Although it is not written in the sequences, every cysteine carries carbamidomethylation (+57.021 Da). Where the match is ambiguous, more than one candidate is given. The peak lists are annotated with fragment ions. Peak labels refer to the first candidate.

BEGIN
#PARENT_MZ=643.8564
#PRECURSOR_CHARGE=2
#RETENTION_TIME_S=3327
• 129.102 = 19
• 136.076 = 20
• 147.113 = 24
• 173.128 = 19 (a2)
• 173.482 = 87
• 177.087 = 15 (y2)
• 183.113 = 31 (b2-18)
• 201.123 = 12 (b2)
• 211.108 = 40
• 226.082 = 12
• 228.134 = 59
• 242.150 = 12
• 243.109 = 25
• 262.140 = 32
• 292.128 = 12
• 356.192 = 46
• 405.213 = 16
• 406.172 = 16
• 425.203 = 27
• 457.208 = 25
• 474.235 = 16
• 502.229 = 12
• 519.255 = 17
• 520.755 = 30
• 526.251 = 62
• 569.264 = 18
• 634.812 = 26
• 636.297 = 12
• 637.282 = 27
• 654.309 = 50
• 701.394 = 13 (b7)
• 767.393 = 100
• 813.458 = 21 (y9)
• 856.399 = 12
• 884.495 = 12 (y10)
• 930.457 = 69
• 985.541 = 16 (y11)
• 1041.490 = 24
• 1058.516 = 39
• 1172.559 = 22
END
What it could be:
1. SLTTAARPLAGASA | probable, 90%
Elemental formula: C54H95N17O19; Error: -0.6 ppm; Share of listed intensity explained: 12%; Backbone bonds with an ion: 6 of 13; Source protein: Zeta-carotene desaturase (CHLRE_07g314150v5, A8I647); Protein positions: 569-582; Organism: Chlamydomonas reinhardtii; Order not fixed by the main ion series: S1-L2, A6-R7, P8-A12, S13-A14
Apparently also in the isolation window: LNQYLQTYDK [z=2] - y1 = 147.113 | b2 = 228.134 | y2 = 262.140 | b3 = 356.192 | y3 = 425.203 | b4 = 519.255 | y4 = 526.251 | y5 = 654.309 | y6 = 767.393 | y7 = 930.457 | y8 = 1058.516 | y9 = 1172.559

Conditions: Sample: Chlamydomonas reinhardtii. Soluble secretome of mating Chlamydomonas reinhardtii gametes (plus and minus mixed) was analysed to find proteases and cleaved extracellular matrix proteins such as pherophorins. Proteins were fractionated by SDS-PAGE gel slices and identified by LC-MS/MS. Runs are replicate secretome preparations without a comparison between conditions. The sample: material: soluble secretome of mating gametes; extract: SDS-PAGE gel slice, tryptic digest. Proteolysis: trypsin. Instrument: Orbitrap Fusion, HCD.